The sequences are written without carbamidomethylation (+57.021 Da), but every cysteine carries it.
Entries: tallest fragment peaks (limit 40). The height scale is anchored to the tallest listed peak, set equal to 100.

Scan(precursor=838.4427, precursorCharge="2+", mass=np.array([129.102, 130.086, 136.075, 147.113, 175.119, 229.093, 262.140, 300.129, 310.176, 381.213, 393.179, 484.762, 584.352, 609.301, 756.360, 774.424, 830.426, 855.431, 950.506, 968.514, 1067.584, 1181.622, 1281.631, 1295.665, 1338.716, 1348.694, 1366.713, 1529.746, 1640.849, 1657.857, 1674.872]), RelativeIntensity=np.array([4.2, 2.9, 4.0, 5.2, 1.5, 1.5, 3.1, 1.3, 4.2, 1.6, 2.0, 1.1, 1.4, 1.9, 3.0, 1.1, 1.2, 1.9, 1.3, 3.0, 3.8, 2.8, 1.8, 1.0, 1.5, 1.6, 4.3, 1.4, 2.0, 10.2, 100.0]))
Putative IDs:
  EQGGRLDVLVNNAYK (confidence 99%)
Molecular formula: C72H118N22O24 | Monoisotopic mass: 1674.8689 Da | Error: +1.1 ppm | Explained intensity: 28% | Cleavages seen: 8 of 14 | From protein: Dehydrogenase/reductase SDR family member 1 (NEMVEDRAFT_v1g172704, A7SP30) | Position in protein: 84-98 | Taxon: Nematostella vectensis | Measured neutral mass: 1674.871 Da | Residues the ladder does not order: E1-D7
Peak identities: 147.11: y1, 1366.71: b13, 310.18: y2, 129.10: y1-H2O, 136.08: imm. Y, 1067.58: b10, 968.51: b9, 756.36: b7, 130.09: y1-NH3, 1181.62: b11, 855.43: b8, 609.30: y5, 1348.69: b13-H2O, 381.21: y3, 1338.72: a13, 950.51: b9-H2O, 300.13: int NNA, 484.76: b9++, 1295.67: b12

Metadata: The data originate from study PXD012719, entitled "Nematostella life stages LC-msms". The sample material stems from Nematostella vectensis. Digestion was done with trypsin. The mass spectrometer was Q Exactive. Peaks come from MaxQuant's processed lists, in which most multiply charged fragments are given as 1+.